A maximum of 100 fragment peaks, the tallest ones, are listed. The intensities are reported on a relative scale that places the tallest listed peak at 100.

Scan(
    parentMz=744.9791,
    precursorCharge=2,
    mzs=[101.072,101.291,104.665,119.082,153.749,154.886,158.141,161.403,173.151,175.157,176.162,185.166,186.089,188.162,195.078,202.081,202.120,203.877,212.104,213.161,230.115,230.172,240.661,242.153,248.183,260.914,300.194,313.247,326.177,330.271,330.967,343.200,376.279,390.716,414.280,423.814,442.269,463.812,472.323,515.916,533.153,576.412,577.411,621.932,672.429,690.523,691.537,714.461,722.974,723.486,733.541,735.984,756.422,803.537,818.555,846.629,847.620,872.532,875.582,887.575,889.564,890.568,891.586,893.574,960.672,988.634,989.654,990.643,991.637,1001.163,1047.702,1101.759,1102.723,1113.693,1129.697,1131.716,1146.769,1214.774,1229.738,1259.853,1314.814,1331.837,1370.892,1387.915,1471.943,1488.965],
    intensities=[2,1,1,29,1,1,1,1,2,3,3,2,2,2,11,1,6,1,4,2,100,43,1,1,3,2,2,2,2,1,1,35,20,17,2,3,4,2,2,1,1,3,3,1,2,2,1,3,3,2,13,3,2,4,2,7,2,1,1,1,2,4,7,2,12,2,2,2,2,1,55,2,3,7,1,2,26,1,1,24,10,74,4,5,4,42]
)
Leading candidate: TQLVSNLK[TMT6plex]K[TMT6plex] (confidence 99%)
Matched intensity: 63% | Bond coverage: 8 of 8 | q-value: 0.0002 | Protein's organism: Mus musculus | Neutral mass: 1487.944 Da
Ions assigned: 101.072 immonium Q, 185.166 int. LV-CO, 202.120 a2, 212.104 b2-H2O, 213.161 int. LV, 230.115 b2, 230.172 cleaved tag, 242.153 int. QL, 300.194 int. LVS, 326.177 b3-NH3, 343.200 b3, 376.279 y1, 442.269 b4, 472.323 y4-NH3++, 672.429 int. SNLK[TMT6plex], 733.541 y2, 735.984 p-H2O++, 846.629 y3, 960.672 y4, 1047.702 y5, 1113.693 b8, 1146.769 y6, 1259.853 y7, 1370.892 y8-NH3, 1387.915 y8, 1488.965 p

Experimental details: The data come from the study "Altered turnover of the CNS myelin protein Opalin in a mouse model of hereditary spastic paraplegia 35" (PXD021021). The sample was prepared from Mus musculus. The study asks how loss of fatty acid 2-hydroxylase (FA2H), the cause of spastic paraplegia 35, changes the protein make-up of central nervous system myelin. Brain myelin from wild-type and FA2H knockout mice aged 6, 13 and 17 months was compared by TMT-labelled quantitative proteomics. Conditions of this sample: material: brain myelin; mixed conditions: wild type and FA2H knockout at 6, 13 and 17 months. Digested with trypsin. Recorded on LTQ Orbitrap Velos. Peaks come from MaxQuant's processed lists, in which most multiply charged fragments are given as 1+.